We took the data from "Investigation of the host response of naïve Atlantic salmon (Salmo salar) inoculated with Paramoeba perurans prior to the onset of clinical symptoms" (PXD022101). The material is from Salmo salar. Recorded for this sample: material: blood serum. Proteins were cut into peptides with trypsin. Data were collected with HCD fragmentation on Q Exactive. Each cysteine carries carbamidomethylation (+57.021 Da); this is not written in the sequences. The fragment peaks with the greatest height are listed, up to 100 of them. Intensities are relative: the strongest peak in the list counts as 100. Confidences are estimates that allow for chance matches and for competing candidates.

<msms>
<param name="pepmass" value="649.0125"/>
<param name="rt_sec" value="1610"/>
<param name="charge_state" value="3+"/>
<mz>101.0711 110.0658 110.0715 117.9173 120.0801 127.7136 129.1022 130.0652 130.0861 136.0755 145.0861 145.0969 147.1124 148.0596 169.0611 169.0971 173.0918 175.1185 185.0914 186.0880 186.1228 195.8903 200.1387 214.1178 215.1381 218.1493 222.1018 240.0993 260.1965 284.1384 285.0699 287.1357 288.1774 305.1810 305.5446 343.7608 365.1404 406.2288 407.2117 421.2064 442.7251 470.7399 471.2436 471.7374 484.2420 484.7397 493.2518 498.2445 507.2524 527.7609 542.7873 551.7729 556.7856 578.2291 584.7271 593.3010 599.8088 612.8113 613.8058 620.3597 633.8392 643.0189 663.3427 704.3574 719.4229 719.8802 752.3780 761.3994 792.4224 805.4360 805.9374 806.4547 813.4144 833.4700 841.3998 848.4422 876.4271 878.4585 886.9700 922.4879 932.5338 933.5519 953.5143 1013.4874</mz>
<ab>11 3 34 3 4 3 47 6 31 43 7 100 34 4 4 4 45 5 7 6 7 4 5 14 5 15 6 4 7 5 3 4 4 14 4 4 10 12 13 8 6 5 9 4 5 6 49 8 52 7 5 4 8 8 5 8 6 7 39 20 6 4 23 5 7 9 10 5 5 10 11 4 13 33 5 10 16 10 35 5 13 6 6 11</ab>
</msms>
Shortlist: {"TAYTRPWHVNVITTSAK": "99%"}
Elemental formula: C88H137N25O25
Theoretical neutral mass: 1944.0217 Da
Error: -3.1 ppm
Bond coverage: 14 of 16
Protein: C3/C5 convertase (si:ch1073-280e3.1, A0A1S3NRD5)
Position in protein: 525-541
Precursor neutral mass: 1944.016 Da
What each peak is:
m/z 145.0969: a2
m/z 507.2524: b8++
m/z 129.1022: y1-H2O
m/z 173.0918: b2
m/z 136.0755: imm Y
m/z 613.8058: b10++
m/z 886.9700: y15++
m/z 147.1124: y1
m/z 110.0715: imm H
m/z 833.4700: y8
m/z 130.0861: y1-NH3
m/z 663.3427: b11++
m/z 620.3597: y6
m/z 876.4271: b7
m/z 218.1493: y2
m/z 305.1810: y3
m/z 214.1178: internal VN
m/z 932.5338: y9
m/z 406.2288: y4
m/z 1013.4874: b8
m/z 805.9374: y14++ M+1
m/z 848.4422: a7
m/z 805.4360: y14++
m/z 878.4585: y15-NH3++
m/z 719.8802: b12++
m/z 498.2445: b8-H2O++
m/z 556.7856: b9++
m/z 593.3010: b5
m/z 719.4229: y7
m/z 186.1228: internal VN-CO
m/z 761.3994: b13-H2O++
m/z 922.4879: y16++
m/z 215.1381: internal IT
m/z 284.1384: internal PW
m/z 200.1387: y2-H2O
m/z 643.0189: prec-H2O+++